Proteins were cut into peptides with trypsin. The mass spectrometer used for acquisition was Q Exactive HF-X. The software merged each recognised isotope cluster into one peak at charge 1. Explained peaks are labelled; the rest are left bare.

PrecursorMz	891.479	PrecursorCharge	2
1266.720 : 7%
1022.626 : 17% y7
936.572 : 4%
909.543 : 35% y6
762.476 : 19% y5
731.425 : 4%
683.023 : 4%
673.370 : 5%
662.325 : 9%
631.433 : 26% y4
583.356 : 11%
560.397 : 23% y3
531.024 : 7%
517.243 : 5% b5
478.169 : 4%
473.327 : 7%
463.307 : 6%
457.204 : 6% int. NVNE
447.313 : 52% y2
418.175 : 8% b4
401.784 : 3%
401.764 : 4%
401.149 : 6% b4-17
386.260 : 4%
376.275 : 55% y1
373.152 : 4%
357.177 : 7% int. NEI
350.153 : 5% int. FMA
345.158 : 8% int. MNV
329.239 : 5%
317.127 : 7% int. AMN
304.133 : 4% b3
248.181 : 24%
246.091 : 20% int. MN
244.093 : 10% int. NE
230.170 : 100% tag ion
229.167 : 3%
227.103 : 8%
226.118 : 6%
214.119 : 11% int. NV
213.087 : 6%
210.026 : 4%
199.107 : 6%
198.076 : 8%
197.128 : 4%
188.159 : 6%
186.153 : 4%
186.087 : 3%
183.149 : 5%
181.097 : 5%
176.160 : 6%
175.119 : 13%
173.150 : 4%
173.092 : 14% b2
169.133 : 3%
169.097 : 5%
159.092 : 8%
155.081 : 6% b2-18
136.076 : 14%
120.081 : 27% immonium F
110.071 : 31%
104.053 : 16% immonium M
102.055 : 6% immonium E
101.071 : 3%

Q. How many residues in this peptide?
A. Residues: 14.

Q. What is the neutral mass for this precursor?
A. (m/z − 1.00728) × 2 = 1780.943 Da.

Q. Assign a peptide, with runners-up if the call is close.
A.
1. TAMNVNEIFMAIAK(+229.16) | 99%

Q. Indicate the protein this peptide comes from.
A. Ras-related protein Rab-5C (RAB5C, P51148), residues 167 to 180.

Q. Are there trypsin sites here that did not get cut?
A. No site was missed.